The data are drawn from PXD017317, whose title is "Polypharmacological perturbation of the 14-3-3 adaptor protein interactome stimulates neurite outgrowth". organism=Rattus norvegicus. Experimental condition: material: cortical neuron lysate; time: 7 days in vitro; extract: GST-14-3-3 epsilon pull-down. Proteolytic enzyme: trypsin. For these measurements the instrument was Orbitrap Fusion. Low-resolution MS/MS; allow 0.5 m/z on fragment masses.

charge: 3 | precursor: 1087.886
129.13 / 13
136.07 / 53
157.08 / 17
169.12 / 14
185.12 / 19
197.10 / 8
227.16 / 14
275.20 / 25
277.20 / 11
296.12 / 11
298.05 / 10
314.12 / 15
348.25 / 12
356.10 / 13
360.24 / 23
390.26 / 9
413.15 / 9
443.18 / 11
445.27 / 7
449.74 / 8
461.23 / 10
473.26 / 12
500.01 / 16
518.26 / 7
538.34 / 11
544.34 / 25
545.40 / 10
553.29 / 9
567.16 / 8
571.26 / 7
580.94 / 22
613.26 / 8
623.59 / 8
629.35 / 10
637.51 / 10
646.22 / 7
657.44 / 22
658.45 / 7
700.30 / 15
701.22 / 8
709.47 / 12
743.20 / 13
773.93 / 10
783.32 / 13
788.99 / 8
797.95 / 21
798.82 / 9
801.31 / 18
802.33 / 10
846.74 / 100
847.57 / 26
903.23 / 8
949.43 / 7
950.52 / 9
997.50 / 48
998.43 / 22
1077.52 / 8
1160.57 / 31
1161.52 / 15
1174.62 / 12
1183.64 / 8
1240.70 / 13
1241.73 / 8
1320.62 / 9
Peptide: SPEEGAETPVYLALLPPGAEGPHGQFVQDKK, probability 0.99
Formula: C147H225N37O47; Share of listed intensity explained: 62%; Backbone bonds with an ion: 19 of 30; Neutral mass: 3260.636 Da; Order not fixed by the main ion series: S1-P2, G5-A6, A13-L14, P17-E20, P22-H23, G24-V27
Fragment ions: 275.20: y2; 390.26: y3; 518.26: y4; 949.43: y8; 1183.64: y10; 1240.70: y11; 797.95: y15(2+); 846.74: y16(2+); 903.23: y17(2+); 185.12: b2; 314.12: b3; 443.18: b4; 571.26: b6; 700.30: b7; 801.31: b8; 449.74: b9(2+); 997.50: b10; 1160.57: b11; 580.94: b11(2+); 637.51: b12(2+); 129.13: y1-H2O; 950.52: y18-H2O(2+); 296.12: b3-H2O; 553.29: b6-H2O; 783.32: b8-H2O; 157.08: a2; 788.99: y22(3+) or y15-H2O(2+); 136.07: imm(Y); 701.22: b7 isotope; 802.33: b8 isotope; 998.43: b10 isotope; 1161.52: b11 isotope; 1241.73: y11 isotope